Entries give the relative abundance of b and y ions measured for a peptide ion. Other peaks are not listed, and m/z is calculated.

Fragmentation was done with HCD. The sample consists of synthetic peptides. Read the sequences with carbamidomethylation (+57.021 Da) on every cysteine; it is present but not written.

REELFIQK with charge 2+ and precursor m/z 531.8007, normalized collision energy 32
-----
* (147.113 : 23) y1
* (275.171 : 12) y2
* (338.177 : 2) b5++
* (388.255 : 5) y3
* (394.719 : 2) b6++
* (415.194 : 8) b3
* (528.278 : 25) b4
* (535.324 : 3) y4
* (675.346 : 100) b5
* (788.430 : 78) b6
* (916.489 : 36) b7
-----

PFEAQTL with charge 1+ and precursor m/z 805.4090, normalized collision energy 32
-----
* (132.102 : 7) y1
* (233.150 : 6) y2
* (245.128 : 69) b2
* (361.208 : 5) y3
* (374.171 : 100) b3
* (445.208 : 60) b4
* (573.267 : 26) b5
* (674.314 : 10) b6
-----

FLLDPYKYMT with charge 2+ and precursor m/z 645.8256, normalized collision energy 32
-----
* (120.066 : 19) y1
* (251.106 : 7) y2
* (261.160 : 100) b2
* (374.244 : 6) b3
* (401.694 : 23) y6++
* (414.169 : 3) y3
* (489.271 : 10) b4
* (542.264 : 20) y4
* (705.328 : 7) y5
* (749.387 : 6) b6
* (802.380 : 62) y6
* (877.482 : 6) b7
* (917.407 : 16) y7
* (1030.491 : 15) y8
* (1040.545 : 28) b8
* (1143.575 : 2) y9
* (1171.586 : 4) b9
-----

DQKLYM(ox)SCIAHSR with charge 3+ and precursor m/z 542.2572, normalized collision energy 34
-----
* (175.119 : 27) y1
* (200.109 : 12) y3++
* (235.627 : 14) y4++
* (244.093 : 33) b2
* (262.151 : 26) y2
* (292.169 : 7) y5++
* (372.188 : 13) b3
* (398.189 : 7) b6++
* (399.210 : 48) y3
* (415.701 : 12) y7++
* (441.705 : 4) b7++
* (470.247 : 100) y4
* (485.272 : 15) b4
* (489.218 : 17) y8++
* (570.750 : 25) y9++
* (583.331 : 41) y5
* (627.292 : 17) y10++
* (648.335 : 9) b5
* (691.339 : 24) y11++
* (743.362 : 14) y6
* (795.371 : 3) b6
* (830.394 : 25) y7
* (882.403 : 2) b7
* (977.429 : 4) y8
* (1042.433 : 2) b8
* (1140.492 : 2) y9
-----

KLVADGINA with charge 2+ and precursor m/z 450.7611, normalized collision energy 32
-----
* (204.098 : 46) y2
* (242.186 : 6) b2
* (264.163 : 1) b5++
* (292.674 : 1) b6++
* (341.255 : 23) b3
* (412.292 : 17) b4
* (527.319 : 19) b5
* (584.340 : 100) b6
* (697.424 : 46) b7
* (811.467 : 8) b8
-----

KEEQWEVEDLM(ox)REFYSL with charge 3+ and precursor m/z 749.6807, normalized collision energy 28
-----
* (132.102 : 45) y1
* (219.134 : 100) y2
* (258.145 : 2) b2
* (351.166 : 3) b5++
* (382.197 : 11) y3
* (387.187 : 4) b3
* (415.688 : 7) b6++
* (515.246 : 5) b4
* (587.257 : 3) b9++
* (701.325 : 11) b5
* (795.367 : 8) b12++
* (814.409 : 6) y6
* (830.368 : 24) b6
* (859.888 : 39) b13++
* (929.436 : 12) b7
* (933.422 : 68) b14++
* (961.445 : 6) y7
* (1014.954 : 60) b15++
* (1058.479 : 29) b8
* (1173.506 : 6) b9
* (1189.556 : 6) y9
-----